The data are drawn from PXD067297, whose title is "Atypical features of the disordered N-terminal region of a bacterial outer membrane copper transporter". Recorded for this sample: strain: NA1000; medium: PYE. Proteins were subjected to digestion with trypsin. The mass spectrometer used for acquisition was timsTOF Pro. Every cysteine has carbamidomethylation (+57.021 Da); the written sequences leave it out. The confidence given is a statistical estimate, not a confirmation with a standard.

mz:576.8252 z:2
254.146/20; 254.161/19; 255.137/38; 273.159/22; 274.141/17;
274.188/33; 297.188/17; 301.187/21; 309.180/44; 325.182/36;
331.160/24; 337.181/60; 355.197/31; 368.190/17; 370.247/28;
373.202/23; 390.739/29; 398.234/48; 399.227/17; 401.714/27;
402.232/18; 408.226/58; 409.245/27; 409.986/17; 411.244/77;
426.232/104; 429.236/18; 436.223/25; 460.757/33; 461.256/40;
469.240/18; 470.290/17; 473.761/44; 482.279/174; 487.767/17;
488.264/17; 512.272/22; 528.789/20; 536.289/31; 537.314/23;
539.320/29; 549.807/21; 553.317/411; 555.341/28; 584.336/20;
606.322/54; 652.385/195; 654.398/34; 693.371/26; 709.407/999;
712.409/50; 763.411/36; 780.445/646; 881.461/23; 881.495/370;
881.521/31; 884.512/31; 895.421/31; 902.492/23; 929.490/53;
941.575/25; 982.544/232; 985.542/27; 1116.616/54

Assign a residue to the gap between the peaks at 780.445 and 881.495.
Taking the difference yields 101.050, in agreement with threonine (T), residue mass 101.048.

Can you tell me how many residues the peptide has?
Residues: 12.

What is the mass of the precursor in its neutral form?
Taking the proton mass 1.00728 off the m/z and then multiplying by 2 gives 1151.636 Da.

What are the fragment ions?
274.188: y2 +VR
411.244: y3 +H
482.279: y4 +A
553.317: y5 +A
652.385: y6 +V
709.407: y7 +G
780.445: y8 +A
881.495: y9 +T
982.544: y10 +T
373.202: b4
536.289: y5-NH3
763.411: y8-NH3
254.146: b3-H2O
355.197: b4-H2O
426.232: b5-H2O
331.160: internal-TTAG

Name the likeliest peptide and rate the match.
GLTTAGVAAHVR
Est. probability: 0.99

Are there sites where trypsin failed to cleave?
The peptide contains none.

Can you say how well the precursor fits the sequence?
Computed m/z 576.8278, giving -4.6 ppm error.

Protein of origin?
Cysteine desulfhydrase/selenocysteine lyase (CCNA_02979, A0A0H3CDL2), residues 296 to 307.

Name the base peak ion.
The peak at m/z 709.407 is y7: the last 7 residues (GVAAHVR), charge 1+.